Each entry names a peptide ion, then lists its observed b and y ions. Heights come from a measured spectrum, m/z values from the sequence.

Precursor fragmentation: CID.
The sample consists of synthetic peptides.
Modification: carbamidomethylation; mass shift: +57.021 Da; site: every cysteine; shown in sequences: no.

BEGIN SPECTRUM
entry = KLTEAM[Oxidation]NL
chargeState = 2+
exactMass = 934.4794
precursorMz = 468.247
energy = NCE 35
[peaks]
> 132.102/43 y1
> 236.642/17 b4 2+
> 242.186/2137 b2
> 246.145/6518 y2
> 272.160/9 b5 2+
> 343.234/3205 b3
> 345.678/691 b6 2+
> 393.180/3371 y3
> 402.700/3759 b7 2+
> 472.277/153 b4
> 543.314/3325 b5
> 593.260/1927 y5
> 690.349/9999 b6
> 694.308/3215 y6
> 804.392/7572 b7
> 807.392/227 y7
END SPECTRUM

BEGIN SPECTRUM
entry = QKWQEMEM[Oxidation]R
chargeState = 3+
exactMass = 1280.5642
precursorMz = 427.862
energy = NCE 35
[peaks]
> 129.084/331 b2 2+
> 161.581/41 y2 2+
> 175.119/1204 y1
> 222.124/163 b3 2+
> 226.102/376 y3 2+
> 257.161/133 b2
> 286.153/226 b4 2+
> 291.622/1140 y4 2+
> 322.154/1979 y2
> 350.674/914 b5 2+
> 356.144/659 y5 2+
> 416.195/9999 b6 2+
> 420.173/189 y6 2+
> 443.240/257 b3
> 451.197/5825 y3
> 480.716/279 b7 2+
> 513.213/1822 y7 2+
> 554.234/1305 b8 2+
> 571.299/190 b4
> 577.260/2588 y8 2+
> 582.237/3139 y4
> 700.341/207 b5
> 711.280/968 y5
> 831.382/21 b6
> 839.339/37 y6
> 1025.418/38 y7
> 1107.460/25 b8
END SPECTRUM

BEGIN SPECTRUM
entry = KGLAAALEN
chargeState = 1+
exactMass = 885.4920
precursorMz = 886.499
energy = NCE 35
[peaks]
> 262.103/19 y2
> 299.208/197 b3
> 370.245/726 b4
> 375.187/119 y3
> 441.282/1387 b5
> 446.225/122 y4
> 512.319/2396 b6
> 517.262/178 y5
> 588.299/243 y6
> 625.403/5439 b7
> 701.383/200 y7
> 754.446/9999 b8
> 758.404/823 y8
END SPECTRUM

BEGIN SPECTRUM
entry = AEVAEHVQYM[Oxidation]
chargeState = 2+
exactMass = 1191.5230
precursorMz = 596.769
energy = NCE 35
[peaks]
> 201.087/778 b2
> 300.155/587 b3
> 329.117/8124 y2
> 347.155/3 y5 2+
> 371.193/287 b4
> 432.714/62 b8 2+
> 447.195/27 y7 2+
> 457.175/778 y3
> 496.729/1852 y8 2+
> 500.235/431 b5
> 514.246/374 b9 2+
> 556.244/588 y4
> 561.250/150 y9 2+
> 637.294/525 b6
> 693.302/713 y5
> 736.362/1715 b7
> 822.345/752 y6
> 864.421/9999 b8
> 893.382/1731 y7
> 992.451/1073 y8
> 1027.484/3759 b9
END SPECTRUM

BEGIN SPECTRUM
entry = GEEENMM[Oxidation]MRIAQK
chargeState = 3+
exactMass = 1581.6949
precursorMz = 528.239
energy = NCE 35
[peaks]
> 173.608/3 y3 2+
> 187.071/897 b2
> 230.150/15 y4 2+
> 275.171/15 y2
> 308.200/170 y5 2+
> 316.114/185 b3
> 346.208/42 y3
> 373.721/203 y6 2+
> 445.157/177 b4
> 447.238/648 y7 2+
> 459.293/58 y4
> 512.759/748 y8 2+
> 559.199/54 b5
> 562.712/35 b9 2+
> 569.780/1334 y9 2+
> 615.394/19 y5
> 619.254/69 b10 2+
> 634.301/2580 y10 2+
> 654.773/100 b11 2+
> 690.240/1032 b6
> 698.823/9999 y11 2+
> 718.802/119 b12 2+
> 746.434/15 y6
> 763.344/15 y12 2+
> 837.275/11 b7
> 893.470/6 y7
> 968.316/7 b8
> 1124.417/6 b9
END SPECTRUM

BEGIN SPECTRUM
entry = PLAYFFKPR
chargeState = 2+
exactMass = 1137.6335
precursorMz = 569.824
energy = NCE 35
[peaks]
> 175.119/328 y1
> 211.144/3115 b2
> 272.172/2590 y2
> 274.171/24 y4 2+
> 282.181/4814 b3
> 347.705/1163 y5 2+
> 400.267/2805 y3
> 429.237/1442 y6 2+
> 445.245/2202 b4
> 464.756/9999 y7 2+
> 521.298/5165 y8 2+
> 547.335/8022 y4
> 592.313/1343 b5
> 694.404/9594 y5
> 739.381/1687 b6
> 857.467/6830 y6
> 867.476/1222 b7
> 928.504/9848 y7
> 964.529/190 b8
> 1041.588/788 y8
END SPECTRUM

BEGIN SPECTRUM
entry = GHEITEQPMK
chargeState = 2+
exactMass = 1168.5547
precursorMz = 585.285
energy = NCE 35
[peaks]
> 195.088/3703 b2
> 278.153/221 y2
> 316.657/41 y5 2+
> 324.130/4829 b3
> 367.181/13 y6 2+
> 375.206/2881 y3
> 398.185/108 b7 2+
> 423.723/49 y7 2+
> 437.214/2495 b4
> 446.712/183 b8 2+
> 488.244/40 y8 2+
> 503.265/1693 y4
> 512.232/321 b9 2+
> 538.262/942 b5
> 632.307/1727 y5
> 667.305/1904 b6
> 733.355/5922 y6
> 795.363/2644 b7
> 846.439/6284 y7
> 892.416/218 b8
> 975.482/9999 y8
> 1023.456/1065 b9
END SPECTRUM

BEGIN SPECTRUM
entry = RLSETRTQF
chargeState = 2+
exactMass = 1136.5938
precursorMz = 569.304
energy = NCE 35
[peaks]
> 166.086/364 y1
> 270.192/318 b2
> 276.150/262 y4 2+
> 294.145/576 y2
> 294.161/576 b5 2+
> 357.224/612 b3
> 372.212/1050 b6 2+
> 391.196/408 y6 2+
> 395.193/302 y3
> 422.735/1767 b7 2+
> 486.267/9999 b4
> 486.765/9999 b8 2+
> 491.254/1697 y8 2+
> 551.294/7553 y4
> 587.315/584 b5
> 652.341/3335 y5
> 743.416/182 b6
> 781.384/248 y6
> 844.464/506 b7
> 868.416/695 y7
> 972.522/446 b8
> 981.500/1086 y8
END SPECTRUM

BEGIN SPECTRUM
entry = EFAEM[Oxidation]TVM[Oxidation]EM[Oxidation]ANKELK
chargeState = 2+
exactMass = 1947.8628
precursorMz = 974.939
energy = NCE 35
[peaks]
> 277.118/104 b2
> 348.155/965 b3
> 389.239/2387 y3
> 477.198/1011 b4
> 517.334/2646 y4
> 563.268/775 y9 2+
> 612.802/715 y10 2+
> 624.233/2369 b5
> 631.377/3564 y5
> 663.326/1826 y11 2+
> 702.414/4589 y6
> 725.281/1423 b6
> 736.843/8940 y12 2+
> 780.823/2169 b13 2+
> 801.365/5126 y13 2+
> 824.349/4621 b7
> 836.883/9999 y14 2+
> 845.344/3276 b14 2+
> 849.450/5795 y7
> 978.492/1072 y8
> 1100.427/3623 b9
> 1125.528/7240 y9
> 1224.596/3506 y10
> 1247.463/1344 b10
> 1318.500/777 b11
> 1325.644/4336 y11
> 1432.543/1929 b12
> 1472.679/972 y12
> 1560.638/908 b13
> 1601.722/518 y13
> 1672.759/1698 y14
> 1689.680/4523 b14
> 1802.765/807 b15
END SPECTRUM

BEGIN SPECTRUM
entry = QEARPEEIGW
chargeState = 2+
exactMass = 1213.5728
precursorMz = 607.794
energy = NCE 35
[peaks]
> 205.097/3383 y1
> 258.108/518 b2
> 262.119/9999 y2
> 291.653/10 b5 2+
> 329.146/268 b3
> 356.175/325 b6 2+
> 375.203/2895 y3
> 420.696/512 b7 2+
> 443.725/136 y7 2+
> 477.238/2995 b8 2+
> 479.243/222 y8 2+
> 485.247/2243 b4
> 504.245/732 y4
> 505.749/4087 b9 2+
> 543.764/152 y9 2+
> 582.299/180 b5
> 633.288/68 y5
> 711.342/845 b6
> 730.341/3825 y6
> 840.385/3513 b7
> 886.442/913 y7
> 953.469/7880 b8
> 957.479/1968 y8
> 1010.490/3430 b9
> 1086.521/118 y9
END SPECTRUM

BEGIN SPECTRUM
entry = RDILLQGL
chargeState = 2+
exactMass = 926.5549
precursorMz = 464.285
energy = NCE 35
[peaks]
> 132.102/87 y1
> 189.123/4101 y2
> 249.655/9 b4 2+
> 272.135/79 b2
> 306.197/540 b5 2+
> 317.182/3713 y3
> 370.227/1155 b6 2+
> 385.219/866 b3
> 398.737/3796 b7 2+
> 430.266/1631 y4
> 498.303/2722 b4
> 543.350/406 y5
> 611.388/6757 b5
> 656.434/47 y6
> 739.446/9999 b6
> 796.468/1992 b7
END SPECTRUM

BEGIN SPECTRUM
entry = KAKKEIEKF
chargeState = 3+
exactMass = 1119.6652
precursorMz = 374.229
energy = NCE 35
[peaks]
> 166.086/2088 y1
> 200.139/402 b2
> 212.116/126 y3 2+
> 228.668/1285 b4 2+
> 268.658/228 y4 2+
> 293.190/949 b5 2+
> 294.181/1244 y2
> 328.234/1959 b3
> 349.732/446 b6 2+
> 397.226/989 y6 2+
> 414.253/1265 b7 2+
> 423.224/944 y3
> 456.329/453 b4
> 461.274/1717 y7 2+
> 478.300/9999 b8 2+
> 496.792/6313 y8 2+
> 536.308/1030 y4
> 665.350/601 y5
> 698.456/45 b6
> 793.445/236 y6
> 827.499/476 b7
END SPECTRUM

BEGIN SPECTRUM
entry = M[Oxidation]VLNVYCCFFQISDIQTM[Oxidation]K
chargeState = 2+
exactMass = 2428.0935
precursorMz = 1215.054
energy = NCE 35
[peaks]
> 360.195/327 b3
> 395.196/1185 y3
> 474.238/480 b4
> 523.254/2268 y4
> 540.274/46 y9 2+
> 573.307/2285 b5
> 636.339/1816 y5
> 687.342/911 y11 2+
> 736.370/965 b6
> 751.365/2578 y6
> 767.357/57 y12 2+
> 838.398/9999 y7
> 847.373/99 y13 2+
> 896.400/630 b7
> 928.904/359 y14 2+
> 951.482/4316 y8
> 978.439/186 y15 2+
> 1035.460/853 y16 2+
> 1056.431/470 b8
> 1079.540/4121 y9
> 1092.002/1990 y17 2+
> 1141.536/202 y18 2+
> 1203.500/943 b9
> 1226.609/2029 y10
> 1350.568/2556 b10
> 1373.677/1589 y11
> 1478.627/2824 b11
> 1533.708/2793 y12
> 1591.711/5082 b12
> 1678.743/1184 b13
> 1693.738/4628 y13
> 1793.770/1255 b14
> 1856.802/4326 y14
> 1906.854/1814 b15
> 1955.870/743 y15
END SPECTRUM

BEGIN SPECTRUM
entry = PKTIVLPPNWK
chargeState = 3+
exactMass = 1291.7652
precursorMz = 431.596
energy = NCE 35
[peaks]
> 147.113/304 y1
> 164.105/2 b3 2+
> 224.121/3 y3 2+
> 226.155/62 b2
> 270.181/218 b5 2+
> 321.174/9999 y5 2+
> 326.723/2673 b6 2+
> 327.203/934 b3
> 333.192/129 y2
> 375.250/941 b7 2+
> 377.716/1243 y6 2+
> 440.287/144 b4
> 447.235/51 y3
> 480.797/66 b9 2+
> 534.316/96 y9 2+
> 539.355/908 b5
> 544.288/1946 y4
> 573.837/164 b10 2+
> 598.364/64 y10 2+
> 641.341/7802 y5
> 652.439/3132 b6
> 749.492/9 b7
> 754.425/406 y6
> 853.493/8 y7
> 960.588/8 b9
END SPECTRUM